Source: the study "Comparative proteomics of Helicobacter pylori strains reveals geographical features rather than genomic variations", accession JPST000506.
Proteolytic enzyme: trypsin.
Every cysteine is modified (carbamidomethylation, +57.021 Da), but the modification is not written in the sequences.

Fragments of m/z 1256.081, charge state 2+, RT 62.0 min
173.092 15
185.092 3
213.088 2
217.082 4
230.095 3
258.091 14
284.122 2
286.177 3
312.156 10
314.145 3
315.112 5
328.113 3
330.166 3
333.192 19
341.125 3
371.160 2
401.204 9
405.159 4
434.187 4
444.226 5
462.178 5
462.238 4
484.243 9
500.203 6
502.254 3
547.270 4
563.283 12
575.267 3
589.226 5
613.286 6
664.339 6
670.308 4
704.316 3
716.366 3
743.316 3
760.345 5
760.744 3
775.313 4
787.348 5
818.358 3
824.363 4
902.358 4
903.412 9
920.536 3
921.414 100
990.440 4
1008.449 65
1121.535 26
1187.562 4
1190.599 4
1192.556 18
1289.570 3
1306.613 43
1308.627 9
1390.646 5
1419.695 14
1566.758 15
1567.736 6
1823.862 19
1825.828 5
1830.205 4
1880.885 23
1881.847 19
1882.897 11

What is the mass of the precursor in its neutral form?
The m/z less the proton mass (1.00728), all multiplied by 2, is 2510.147 Da.

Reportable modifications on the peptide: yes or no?
None.

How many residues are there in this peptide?
Peptide length = 22 residues.

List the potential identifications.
{"TALDTEGPCFINALSPCTTEWK": "99%"}

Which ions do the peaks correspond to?
y2 333.192
y3 462.238
y4 563.283
y5 664.339
y6 824.363
y7 921.414
y8 1008.449
y9 1121.535
y10 1192.556
y11 1306.613
y12 1419.695
y13 1566.758
y15 1823.862
y16 1880.885
b2 173.092
b3 286.177
b4 401.204
b5 502.254
b13 1390.646
y3-H2O 444.226
y7-H2O 903.412
y8-H2O 990.440
b5-H2O 484.243
b6-H2O 613.286
b7-H2O 670.308
internal SP 185.092
internal DT 217.082
internal PC-CO 230.095
internal PC 258.091
internal EGP 284.122
internal LDT-H2O 312.156
internal GPC 315.112
internal LDT 330.166
internal PCF 405.159
internal GPCF 462.178
internal PCTTE 589.226
internal PCTTEW 775.313
y13 M+1 1567.736

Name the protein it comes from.
PorB subunit of pyruvate:flavodoxin oxidoreductase (porB, O68224, Helicobacter pylori), residues 207 to 228; number of other genes with the same peptide: 16.